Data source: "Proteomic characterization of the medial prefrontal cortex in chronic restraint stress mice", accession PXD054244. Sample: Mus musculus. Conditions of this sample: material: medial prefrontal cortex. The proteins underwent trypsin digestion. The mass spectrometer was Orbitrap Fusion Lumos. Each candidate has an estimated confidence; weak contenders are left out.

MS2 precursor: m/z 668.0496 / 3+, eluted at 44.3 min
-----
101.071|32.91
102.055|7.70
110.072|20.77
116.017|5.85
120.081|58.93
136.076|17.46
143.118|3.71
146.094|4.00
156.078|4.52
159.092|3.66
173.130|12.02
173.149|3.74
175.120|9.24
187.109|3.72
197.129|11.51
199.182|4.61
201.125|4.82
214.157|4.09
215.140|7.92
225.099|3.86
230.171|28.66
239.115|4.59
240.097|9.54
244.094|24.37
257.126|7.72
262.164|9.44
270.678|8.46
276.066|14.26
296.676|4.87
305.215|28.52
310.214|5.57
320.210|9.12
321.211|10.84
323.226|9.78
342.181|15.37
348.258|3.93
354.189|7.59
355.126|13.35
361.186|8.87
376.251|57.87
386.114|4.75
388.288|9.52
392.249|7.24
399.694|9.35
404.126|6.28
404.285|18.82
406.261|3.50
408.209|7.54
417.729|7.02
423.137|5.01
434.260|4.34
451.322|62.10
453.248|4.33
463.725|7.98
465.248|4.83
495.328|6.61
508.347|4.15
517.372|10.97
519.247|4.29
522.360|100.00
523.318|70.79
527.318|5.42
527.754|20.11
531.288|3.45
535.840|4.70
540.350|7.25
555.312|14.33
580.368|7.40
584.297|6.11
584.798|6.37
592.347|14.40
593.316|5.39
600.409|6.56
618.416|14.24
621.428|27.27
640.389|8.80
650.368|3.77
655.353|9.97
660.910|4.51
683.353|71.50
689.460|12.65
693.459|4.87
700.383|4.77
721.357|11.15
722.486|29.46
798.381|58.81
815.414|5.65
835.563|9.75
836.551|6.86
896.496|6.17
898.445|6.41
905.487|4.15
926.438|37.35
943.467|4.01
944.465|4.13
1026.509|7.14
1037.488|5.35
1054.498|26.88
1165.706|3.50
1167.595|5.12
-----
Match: [TMTpro]-AFC[Carbamidomethyl]DQQLLTVAK[TMTpro] - 99%
PTMs: a TMTpro tag on the N-terminus, carbamidomethylation on C3 and a TMTpro tag on K12 | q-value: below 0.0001 | From protein: Glutamyl-tRNA(Gln) amidotransferase subunit A, mitochondrial (Qrsl1, Q9CZN8) | Protein positions: 477-488 | Precursor neutral mass: 2001.127 Da | Order taken from the database: L8-T9
Ion assignments:
  101.071 Imm-Q
  120.081 Imm-F
  173.130 internal TV-CO
  197.129 internal LT-H2O
  201.125 internal TV
  215.140 internal LT
  244.094 internal DQ
  257.126 internal QQ
  276.066 internal C[Carbamidomethyl]D
  305.215 cleaved tag
  348.258 a1
  376.251 b1
  404.126 internal C[Carbamidomethyl]DQ
  423.137 internal FC[Carbamidomethyl]D
  451.322 y1
  495.328 a2
  522.360 y2
  523.318 b2
  621.428 y3
  655.353 a3
  683.353 b3
  798.381 b4
  835.563 y5
  898.445 a5
  926.438 b5
  1026.509 a6
  1054.498 b6
  1167.595 b7